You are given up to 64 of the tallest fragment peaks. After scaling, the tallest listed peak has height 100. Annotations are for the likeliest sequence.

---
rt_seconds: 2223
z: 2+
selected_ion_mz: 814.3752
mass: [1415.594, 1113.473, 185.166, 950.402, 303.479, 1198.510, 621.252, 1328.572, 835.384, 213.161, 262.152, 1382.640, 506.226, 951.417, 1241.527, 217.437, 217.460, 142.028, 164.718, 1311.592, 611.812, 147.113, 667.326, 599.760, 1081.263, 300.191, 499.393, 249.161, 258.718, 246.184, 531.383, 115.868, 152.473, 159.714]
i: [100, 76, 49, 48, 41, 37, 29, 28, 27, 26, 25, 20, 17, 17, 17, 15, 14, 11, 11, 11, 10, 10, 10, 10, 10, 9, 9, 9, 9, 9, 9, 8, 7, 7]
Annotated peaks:
- y2, 262.152
- y4, 506.226
- y5, 621.252
- y7, 835.384
- y8, 950.402
- y9, 1113.473
- y10, 1241.527
- y11, 1328.572
- y12, 1415.594
- b2, 213.161
- b3, 300.191
- a2, 185.166
Ranking:
- IVSSQYDTIDEDSR [secure]
Mods: none | Formula: C67H106N18O29 | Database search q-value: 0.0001 | From protein: GEO05133p1 (Dmel\CG11523, Q9VNV2) | Protein positions: 72-85 | Protein's organism: Drosophila melanogaster | Neutral mass: 1626.736 Da

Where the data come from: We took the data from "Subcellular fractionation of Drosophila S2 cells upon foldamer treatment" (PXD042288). The sample analysed here came from Drosophila melanogaster. Recorded for this sample: material: cultured cells; medium: Schneider's Drosophila medium; time: 48 h. Digestion: trypsin. Measured on Q Exactive HF (HCD).